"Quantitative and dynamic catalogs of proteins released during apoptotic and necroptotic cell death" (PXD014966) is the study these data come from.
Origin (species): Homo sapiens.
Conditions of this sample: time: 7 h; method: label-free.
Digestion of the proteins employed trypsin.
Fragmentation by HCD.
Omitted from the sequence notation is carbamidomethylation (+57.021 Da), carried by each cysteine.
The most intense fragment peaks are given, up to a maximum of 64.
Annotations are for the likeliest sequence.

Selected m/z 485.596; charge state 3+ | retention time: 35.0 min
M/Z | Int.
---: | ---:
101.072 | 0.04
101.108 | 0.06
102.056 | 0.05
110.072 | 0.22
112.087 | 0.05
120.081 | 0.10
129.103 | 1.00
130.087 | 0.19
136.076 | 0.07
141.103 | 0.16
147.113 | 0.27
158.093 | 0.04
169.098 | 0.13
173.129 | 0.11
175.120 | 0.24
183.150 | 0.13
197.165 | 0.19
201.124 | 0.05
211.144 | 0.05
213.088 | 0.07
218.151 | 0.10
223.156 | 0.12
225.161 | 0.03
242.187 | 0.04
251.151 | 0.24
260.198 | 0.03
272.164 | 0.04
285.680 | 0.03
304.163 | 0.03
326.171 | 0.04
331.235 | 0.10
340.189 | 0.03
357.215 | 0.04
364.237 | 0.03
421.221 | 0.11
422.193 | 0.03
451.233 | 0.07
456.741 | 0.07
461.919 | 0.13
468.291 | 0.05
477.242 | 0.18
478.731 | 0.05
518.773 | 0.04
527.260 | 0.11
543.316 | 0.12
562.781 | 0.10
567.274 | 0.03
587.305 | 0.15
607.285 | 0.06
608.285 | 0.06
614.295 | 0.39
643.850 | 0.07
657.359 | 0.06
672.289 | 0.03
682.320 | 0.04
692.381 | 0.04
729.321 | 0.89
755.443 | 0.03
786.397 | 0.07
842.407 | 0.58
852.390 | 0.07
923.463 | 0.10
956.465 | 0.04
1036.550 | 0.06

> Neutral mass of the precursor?
The expression (m/z − 1.00728) × 3 evaluates to 1453.766 Da.

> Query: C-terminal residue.
Lysine [K].

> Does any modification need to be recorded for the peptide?
No, nothing to report.

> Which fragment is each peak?
y1 at 147.113, y2 at 218.151, y3 at 331.235, y5 at 543.316, y5^2 at 272.164, y6 at 657.359, y7 at 786.397, y8 at 923.463, y9 at 1036.550, y9^2 at 518.773, y10^2 at 587.305, y11^2 at 643.850, y12^2 at 692.381, y12^3 at 461.919, b2 at 169.098, b8^2 at 456.741, b10^2 at 562.781, y1-H2O at 129.103, y1-NH3 at 130.087, y2-NH3 at 201.124, a2 at 141.103, internal PDL at 326.171, internal LHL at 364.237, K immonium at 101.108, E immonium at 102.056, H immonium at 110.072

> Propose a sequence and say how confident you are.
APLHLHENPDLAK
Certainty: confident, 99%
Likely interfering peptide: KIDYFER, 2+, precursor 485.75. Ions: y1 at 175.120, b2 at 242.187, y2 at 304.163, b3 at 357.215, y3 at 451.233, y4 at 614.295, y5 at 729.321, y6 at 842.407